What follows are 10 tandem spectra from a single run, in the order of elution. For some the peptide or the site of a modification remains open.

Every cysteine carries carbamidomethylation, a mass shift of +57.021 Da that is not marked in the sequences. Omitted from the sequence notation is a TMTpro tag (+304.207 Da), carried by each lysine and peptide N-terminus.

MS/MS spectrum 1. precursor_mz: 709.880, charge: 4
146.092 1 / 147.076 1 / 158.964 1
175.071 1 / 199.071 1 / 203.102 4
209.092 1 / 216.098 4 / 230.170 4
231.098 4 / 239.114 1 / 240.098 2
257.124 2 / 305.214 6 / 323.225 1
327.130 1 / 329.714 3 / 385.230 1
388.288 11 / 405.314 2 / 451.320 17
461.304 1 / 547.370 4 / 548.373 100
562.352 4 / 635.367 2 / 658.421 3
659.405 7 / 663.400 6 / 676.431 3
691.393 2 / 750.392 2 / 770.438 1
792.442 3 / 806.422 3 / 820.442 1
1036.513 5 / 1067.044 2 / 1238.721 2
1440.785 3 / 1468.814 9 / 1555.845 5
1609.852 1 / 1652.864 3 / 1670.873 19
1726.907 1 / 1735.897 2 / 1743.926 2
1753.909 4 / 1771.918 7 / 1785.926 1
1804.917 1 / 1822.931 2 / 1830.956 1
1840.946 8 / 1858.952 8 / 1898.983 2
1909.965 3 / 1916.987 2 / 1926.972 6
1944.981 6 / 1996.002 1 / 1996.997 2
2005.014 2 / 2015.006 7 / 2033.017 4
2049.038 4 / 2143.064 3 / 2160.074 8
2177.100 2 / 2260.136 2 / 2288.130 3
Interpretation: ARAHTHTHTHTHTHTEQPK (90%)
Matched intensity: 50%
Species: Rattus norvegicus
Measured neutral mass: 2835.491 Da
Labelled peaks: 451.320 = y1; 548.373 = y2; 676.431 = y3; 1858.952 = y13; 1996.002 = y14; 658.421 = y3-H2O; 659.405 = y3-NH3; 1840.946 = y13-H2O; 2288.130 = y17-NH3; 2015.006 = b15-NH3; 2143.064 = b16-H2O; 203.102 = internal-TE-CO; 231.098 = internal-TE; 239.114 = internal-HT; 305.214 = tag ion; 1996.997 = y14 isotope

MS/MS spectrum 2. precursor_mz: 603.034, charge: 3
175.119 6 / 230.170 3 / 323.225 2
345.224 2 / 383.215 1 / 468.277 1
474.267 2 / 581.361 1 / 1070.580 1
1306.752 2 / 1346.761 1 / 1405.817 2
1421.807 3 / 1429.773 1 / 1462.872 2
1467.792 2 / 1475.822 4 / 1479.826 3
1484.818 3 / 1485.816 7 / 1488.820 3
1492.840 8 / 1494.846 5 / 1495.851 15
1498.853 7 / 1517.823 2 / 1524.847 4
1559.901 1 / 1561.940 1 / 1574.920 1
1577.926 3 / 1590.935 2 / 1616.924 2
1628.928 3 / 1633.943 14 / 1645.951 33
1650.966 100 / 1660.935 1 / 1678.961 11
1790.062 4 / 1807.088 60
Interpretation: no reliable match
Measured neutral mass: 1806.080 Da

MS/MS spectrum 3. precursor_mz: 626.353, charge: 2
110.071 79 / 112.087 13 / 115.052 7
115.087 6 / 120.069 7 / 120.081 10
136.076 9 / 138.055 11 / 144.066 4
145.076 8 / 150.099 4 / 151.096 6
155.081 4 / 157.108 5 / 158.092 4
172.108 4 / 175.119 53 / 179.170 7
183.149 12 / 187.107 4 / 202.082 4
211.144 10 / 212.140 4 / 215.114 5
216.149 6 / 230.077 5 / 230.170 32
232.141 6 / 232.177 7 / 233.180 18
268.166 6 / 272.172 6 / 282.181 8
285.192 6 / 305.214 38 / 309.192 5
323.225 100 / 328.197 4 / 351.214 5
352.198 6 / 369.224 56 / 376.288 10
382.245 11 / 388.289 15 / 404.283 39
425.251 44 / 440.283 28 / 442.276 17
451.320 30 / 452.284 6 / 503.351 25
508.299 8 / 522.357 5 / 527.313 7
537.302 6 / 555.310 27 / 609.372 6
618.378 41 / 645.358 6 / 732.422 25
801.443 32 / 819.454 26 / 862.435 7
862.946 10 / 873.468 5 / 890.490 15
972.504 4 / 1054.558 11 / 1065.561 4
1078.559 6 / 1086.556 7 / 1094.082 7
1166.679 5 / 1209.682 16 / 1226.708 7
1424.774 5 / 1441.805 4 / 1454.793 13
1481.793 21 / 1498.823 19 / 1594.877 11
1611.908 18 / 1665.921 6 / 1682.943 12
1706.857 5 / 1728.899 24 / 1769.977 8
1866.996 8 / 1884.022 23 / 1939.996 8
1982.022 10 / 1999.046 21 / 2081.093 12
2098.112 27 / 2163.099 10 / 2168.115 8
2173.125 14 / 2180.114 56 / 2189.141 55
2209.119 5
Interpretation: no reliable match
Measured neutral mass: 1250.691 Da

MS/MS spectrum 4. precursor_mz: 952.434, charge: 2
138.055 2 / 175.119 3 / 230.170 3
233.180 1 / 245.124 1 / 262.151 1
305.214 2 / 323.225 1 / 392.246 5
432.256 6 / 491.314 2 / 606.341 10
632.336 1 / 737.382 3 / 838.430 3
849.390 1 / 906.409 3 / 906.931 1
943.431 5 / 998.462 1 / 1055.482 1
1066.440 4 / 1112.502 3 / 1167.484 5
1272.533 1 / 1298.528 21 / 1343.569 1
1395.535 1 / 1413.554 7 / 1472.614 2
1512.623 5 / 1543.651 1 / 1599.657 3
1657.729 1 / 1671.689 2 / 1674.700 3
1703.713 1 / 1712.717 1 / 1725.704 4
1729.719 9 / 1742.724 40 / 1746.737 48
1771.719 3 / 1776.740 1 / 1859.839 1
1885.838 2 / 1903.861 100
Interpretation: no reliable match
Measured neutral mass: 1902.853 Da

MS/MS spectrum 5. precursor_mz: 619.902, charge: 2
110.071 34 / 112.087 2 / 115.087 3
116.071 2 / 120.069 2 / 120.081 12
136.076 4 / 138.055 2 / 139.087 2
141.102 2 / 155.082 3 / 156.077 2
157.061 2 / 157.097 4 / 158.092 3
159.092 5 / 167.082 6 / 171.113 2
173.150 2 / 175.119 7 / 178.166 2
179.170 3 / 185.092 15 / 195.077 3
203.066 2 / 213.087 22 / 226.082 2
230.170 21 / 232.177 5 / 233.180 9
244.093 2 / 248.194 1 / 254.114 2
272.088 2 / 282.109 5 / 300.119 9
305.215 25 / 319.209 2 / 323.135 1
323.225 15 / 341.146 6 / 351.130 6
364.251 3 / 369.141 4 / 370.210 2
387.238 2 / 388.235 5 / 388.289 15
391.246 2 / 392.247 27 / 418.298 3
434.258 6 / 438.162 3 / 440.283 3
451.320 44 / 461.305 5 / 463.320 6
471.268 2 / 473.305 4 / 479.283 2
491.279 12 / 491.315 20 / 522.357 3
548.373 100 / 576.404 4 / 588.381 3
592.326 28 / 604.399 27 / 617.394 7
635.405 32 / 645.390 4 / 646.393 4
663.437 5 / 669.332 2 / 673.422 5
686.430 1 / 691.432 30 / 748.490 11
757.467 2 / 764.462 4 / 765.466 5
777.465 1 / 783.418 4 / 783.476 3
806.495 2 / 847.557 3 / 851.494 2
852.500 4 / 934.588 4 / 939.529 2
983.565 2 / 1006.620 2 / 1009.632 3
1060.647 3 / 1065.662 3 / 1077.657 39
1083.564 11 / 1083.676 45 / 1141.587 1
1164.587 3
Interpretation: no reliable match
Measured neutral mass: 1237.789 Da

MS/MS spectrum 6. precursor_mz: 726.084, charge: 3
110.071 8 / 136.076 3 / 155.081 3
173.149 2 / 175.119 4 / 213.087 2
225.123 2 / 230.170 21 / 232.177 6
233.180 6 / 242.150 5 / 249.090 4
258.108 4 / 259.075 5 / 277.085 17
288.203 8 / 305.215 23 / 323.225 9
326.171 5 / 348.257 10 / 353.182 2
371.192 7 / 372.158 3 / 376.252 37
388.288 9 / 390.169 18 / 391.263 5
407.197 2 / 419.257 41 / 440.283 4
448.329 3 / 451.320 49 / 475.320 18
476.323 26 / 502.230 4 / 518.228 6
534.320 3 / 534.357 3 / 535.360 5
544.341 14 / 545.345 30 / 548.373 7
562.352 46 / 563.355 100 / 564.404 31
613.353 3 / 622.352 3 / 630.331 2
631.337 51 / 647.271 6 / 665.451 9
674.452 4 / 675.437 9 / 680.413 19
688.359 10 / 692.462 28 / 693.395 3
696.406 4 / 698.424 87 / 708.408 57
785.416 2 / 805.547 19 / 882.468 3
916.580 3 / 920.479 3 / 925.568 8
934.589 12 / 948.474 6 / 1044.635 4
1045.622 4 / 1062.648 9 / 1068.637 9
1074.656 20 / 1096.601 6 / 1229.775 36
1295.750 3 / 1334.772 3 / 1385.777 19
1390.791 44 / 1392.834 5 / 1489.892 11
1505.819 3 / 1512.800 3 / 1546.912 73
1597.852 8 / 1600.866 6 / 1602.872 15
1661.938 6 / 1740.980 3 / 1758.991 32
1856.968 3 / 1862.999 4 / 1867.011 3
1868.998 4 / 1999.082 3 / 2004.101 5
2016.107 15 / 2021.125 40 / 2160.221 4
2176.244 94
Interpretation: no confident match
Measured neutral mass: 2175.230 Da

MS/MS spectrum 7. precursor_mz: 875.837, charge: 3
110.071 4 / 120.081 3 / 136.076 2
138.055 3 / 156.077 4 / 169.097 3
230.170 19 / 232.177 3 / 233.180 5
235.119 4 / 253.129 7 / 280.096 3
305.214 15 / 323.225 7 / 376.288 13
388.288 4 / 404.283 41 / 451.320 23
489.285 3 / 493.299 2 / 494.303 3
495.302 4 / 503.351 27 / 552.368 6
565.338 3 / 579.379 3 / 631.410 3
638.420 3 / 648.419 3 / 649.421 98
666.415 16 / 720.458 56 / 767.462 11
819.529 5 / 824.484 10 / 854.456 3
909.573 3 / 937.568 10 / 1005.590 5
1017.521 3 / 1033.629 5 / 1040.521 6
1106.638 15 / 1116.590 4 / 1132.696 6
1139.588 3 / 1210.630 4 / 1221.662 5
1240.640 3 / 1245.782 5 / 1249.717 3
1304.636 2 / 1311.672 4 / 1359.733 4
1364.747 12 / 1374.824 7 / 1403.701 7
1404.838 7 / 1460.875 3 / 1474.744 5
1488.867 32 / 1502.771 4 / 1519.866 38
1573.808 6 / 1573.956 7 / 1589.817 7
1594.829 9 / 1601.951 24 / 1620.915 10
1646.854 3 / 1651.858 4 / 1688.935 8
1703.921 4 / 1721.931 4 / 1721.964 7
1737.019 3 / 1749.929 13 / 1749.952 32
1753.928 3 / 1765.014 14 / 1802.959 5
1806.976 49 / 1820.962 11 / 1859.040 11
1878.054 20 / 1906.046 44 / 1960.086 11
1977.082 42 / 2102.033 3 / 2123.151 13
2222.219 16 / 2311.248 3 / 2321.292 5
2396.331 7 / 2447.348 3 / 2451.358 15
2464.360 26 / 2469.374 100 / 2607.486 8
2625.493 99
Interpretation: unassigned
Measured neutral mass: 2624.489 Da

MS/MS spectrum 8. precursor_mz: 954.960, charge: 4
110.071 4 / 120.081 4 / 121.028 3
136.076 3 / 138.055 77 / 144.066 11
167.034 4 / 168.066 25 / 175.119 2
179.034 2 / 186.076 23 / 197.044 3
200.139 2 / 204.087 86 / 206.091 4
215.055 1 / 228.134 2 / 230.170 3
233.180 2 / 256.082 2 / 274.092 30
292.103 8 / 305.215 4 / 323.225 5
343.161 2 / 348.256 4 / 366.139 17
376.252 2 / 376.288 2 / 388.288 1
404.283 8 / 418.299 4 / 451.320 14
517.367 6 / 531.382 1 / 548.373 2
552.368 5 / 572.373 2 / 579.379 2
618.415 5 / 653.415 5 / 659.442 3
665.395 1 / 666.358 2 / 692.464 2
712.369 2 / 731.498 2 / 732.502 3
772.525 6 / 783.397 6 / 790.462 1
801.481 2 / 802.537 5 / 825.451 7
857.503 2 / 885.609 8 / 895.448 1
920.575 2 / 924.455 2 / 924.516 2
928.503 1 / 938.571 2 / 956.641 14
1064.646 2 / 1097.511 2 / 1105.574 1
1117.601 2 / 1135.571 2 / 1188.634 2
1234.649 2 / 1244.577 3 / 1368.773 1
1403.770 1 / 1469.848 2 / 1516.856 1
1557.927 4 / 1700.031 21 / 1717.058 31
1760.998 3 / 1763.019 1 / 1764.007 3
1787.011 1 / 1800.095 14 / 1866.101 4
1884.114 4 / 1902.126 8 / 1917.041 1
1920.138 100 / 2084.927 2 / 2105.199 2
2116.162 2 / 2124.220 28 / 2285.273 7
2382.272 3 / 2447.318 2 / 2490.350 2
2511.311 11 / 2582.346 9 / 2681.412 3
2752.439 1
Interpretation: unidentified
Measured neutral mass: 3815.811 Da

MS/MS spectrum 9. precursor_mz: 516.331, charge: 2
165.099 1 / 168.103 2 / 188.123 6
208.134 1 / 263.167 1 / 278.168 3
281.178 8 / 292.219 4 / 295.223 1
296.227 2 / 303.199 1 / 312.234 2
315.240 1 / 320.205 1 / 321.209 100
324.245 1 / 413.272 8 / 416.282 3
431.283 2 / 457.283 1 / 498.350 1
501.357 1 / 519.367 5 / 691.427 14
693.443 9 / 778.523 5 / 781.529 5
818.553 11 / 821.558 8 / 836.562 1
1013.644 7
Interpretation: no confident match
Measured neutral mass: 1030.647 Da

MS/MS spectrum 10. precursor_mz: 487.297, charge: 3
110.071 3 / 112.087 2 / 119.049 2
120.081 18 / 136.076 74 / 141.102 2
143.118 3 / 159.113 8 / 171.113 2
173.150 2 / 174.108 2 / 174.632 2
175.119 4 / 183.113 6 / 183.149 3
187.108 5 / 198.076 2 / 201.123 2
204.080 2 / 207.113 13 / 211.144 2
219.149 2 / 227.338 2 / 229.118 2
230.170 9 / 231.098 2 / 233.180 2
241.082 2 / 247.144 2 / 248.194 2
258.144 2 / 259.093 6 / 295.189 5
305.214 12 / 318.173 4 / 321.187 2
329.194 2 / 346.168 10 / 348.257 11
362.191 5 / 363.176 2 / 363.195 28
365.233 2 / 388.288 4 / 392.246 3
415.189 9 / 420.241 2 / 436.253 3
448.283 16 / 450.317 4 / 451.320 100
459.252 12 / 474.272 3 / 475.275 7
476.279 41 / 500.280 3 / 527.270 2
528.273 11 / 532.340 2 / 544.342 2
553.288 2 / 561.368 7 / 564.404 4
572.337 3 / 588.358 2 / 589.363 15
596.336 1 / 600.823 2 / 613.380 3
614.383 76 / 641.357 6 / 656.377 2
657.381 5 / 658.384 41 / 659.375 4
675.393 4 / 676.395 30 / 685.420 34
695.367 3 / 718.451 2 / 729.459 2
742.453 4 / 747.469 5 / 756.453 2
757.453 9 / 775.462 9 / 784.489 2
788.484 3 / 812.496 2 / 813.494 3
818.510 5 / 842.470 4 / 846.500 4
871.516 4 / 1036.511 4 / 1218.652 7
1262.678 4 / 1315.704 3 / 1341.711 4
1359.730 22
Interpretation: ANVSVSFK (50%)
Measured neutral mass: 1458.869 Da
Labelled peaks: 451.320 = y1; 685.420 = y3; 784.489 = y4; 871.516 = y5; 589.363 = b3; 676.395 = b4; 775.462 = b5; 572.337 = b3-NH3; 658.384 = b4-H2O; 757.453 = b5-H2O; 348.257 = a1; 561.368 = a3; 747.469 = a5; 120.081 = imm(F); 305.214 = tag ion

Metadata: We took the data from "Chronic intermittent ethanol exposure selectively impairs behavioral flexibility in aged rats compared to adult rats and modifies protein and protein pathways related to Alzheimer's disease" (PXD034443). Source organism: Rattus norvegicus. Recorded for this sample: material: hippocampus; time: young adult (8 weeks old at start); tmt mix: ethanol gavage and water gavage rats; fraction: 15. Proteins were subjected to digestion with trypsin. The experiment used Q Exactive HF as its mass spectrometer.